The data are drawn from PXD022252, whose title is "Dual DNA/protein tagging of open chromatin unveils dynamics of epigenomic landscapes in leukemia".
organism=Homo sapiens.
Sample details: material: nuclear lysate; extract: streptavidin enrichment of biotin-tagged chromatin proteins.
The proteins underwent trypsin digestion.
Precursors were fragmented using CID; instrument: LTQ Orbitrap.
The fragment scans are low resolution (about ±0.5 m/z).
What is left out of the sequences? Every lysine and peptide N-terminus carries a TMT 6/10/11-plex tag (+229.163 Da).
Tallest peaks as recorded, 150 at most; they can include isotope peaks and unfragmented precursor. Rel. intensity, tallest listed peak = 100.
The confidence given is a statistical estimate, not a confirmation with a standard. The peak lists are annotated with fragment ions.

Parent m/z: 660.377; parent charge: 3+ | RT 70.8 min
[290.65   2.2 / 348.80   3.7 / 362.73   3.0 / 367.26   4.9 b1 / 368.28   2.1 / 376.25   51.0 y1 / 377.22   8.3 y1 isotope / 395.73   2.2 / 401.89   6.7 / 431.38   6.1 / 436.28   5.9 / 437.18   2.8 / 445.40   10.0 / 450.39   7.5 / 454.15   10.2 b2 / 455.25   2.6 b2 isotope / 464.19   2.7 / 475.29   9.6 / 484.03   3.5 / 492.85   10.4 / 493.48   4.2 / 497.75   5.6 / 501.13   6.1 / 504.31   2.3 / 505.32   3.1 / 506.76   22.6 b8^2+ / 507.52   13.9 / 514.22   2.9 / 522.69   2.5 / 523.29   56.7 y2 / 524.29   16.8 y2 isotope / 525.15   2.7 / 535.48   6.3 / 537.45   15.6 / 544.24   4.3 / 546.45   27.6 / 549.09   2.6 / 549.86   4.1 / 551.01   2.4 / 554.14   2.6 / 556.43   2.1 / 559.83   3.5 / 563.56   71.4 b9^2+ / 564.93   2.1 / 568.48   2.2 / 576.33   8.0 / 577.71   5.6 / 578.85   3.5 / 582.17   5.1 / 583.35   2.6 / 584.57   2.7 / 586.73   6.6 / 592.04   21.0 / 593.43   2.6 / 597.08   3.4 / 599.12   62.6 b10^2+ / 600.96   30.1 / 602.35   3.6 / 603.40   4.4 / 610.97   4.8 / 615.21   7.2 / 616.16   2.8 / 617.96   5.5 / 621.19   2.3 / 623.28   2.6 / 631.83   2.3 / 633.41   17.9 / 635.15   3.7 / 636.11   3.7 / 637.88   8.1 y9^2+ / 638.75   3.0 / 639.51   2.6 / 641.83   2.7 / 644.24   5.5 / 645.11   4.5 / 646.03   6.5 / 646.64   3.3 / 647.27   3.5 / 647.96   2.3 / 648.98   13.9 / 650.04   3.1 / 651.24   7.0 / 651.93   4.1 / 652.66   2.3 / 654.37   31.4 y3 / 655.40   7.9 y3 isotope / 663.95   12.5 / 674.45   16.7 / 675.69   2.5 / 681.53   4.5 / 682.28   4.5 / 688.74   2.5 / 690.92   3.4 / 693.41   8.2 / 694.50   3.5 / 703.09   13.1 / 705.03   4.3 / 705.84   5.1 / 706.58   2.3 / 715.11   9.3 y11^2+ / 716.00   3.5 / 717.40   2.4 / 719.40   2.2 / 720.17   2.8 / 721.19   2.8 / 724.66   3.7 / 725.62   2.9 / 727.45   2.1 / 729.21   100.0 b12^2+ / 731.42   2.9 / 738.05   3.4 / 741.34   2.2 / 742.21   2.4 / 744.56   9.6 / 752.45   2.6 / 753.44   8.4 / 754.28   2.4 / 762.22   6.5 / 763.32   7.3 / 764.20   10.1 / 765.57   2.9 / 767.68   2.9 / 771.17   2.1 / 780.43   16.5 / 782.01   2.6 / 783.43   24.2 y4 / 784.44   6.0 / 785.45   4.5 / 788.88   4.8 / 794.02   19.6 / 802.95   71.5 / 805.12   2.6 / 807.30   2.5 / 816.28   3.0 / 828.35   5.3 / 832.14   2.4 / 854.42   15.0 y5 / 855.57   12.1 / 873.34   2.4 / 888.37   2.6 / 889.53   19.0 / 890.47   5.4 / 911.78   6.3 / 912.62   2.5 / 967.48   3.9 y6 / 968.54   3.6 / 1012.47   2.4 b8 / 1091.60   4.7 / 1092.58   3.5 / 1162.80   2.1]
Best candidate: HSPPGPPILAEMFK
Assignment confidence: 99%
Competing matches: n/a
PTMs: only the fixed ones | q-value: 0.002 | Protein's organism: Homo sapiens | Stretches of unproven order: P4-G5, P6-I8